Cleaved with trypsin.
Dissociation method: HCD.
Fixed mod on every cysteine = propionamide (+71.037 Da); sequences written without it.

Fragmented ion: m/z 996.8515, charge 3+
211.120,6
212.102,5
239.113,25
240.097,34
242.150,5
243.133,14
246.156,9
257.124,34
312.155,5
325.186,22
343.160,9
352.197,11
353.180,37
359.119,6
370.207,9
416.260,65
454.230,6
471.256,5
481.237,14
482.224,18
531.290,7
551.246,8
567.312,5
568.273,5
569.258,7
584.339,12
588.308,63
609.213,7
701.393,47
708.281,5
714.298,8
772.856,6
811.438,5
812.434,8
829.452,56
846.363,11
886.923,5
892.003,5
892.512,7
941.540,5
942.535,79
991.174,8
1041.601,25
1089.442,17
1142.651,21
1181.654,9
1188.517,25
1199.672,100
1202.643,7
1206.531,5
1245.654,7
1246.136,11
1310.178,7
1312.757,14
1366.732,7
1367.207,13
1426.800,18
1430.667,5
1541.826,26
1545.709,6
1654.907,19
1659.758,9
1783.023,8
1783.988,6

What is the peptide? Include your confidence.
QQIESYDQDVKIDNIGTVLQIGDGIAR (very strong, 99%)

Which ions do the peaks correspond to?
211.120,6 [unassigned]
212.102,5 [unassigned]
239.113,25 [b2-H2O]
240.097,34 [b2-NH3]
242.150,5 [int. QI]
243.133,14 [int. IE]
246.156,9 [y2]
257.124,34 [b2]
312.155,5 [unassigned]
325.186,22 [unassigned]
343.160,9 [int. QDV]
352.197,11 [b3-H2O]
353.180,37 [b3-NH3]
359.119,6 [int. DQD]
370.207,9 [b3]
416.260,65 [y4]
454.230,6 [unassigned]
471.256,5 [int. QDVK]
481.237,14 [b4-H2O]
482.224,18 [b4-NH3]
531.290,7 [y5]
551.246,8 [unassigned]
567.312,5 [unassigned]
568.273,5 [b5-H2O]
569.258,7 [b5-NH3]
584.339,12 [unassigned]
588.308,63 [y6]
609.213,7 [unassigned]
701.393,47 [y7]
708.281,5 [unassigned]
714.298,8 [unassigned]
772.856,6 [b13-H2O++]
811.438,5 [y8-H2O]
812.434,8 [y8-NH3]
829.452,56 [y8]
846.363,11 [b7-H2O]
886.923,5 [b15-NH3++]
892.003,5 [y17++]
892.512,7 [y17++ M+1]
941.540,5 [y18++]
942.535,79 [y9]
991.174,8 [parent-NH3+++]
1041.601,25 [y10]
1089.442,17 [b9-H2O]
1142.651,21 [y11]
1181.654,9 [y12-H2O]
1188.517,25 [b10-H2O]
1199.672,100 [y12]
1202.643,7 [unassigned]
1206.531,5 [b10]
1245.654,7 [y23++]
1246.136,11 [unassigned]
1310.178,7 [y24++]
1312.757,14 [y13]
1366.732,7 [unassigned]
1367.207,13 [unassigned]
1426.800,18 [y14]
1430.667,5 [b12-NH3]
1541.826,26 [y15]
1545.709,6 [b13-NH3]
1654.907,19 [y16]
1659.758,9 [b14-NH3]
1783.023,8 [y17]
1783.988,6 [unassigned]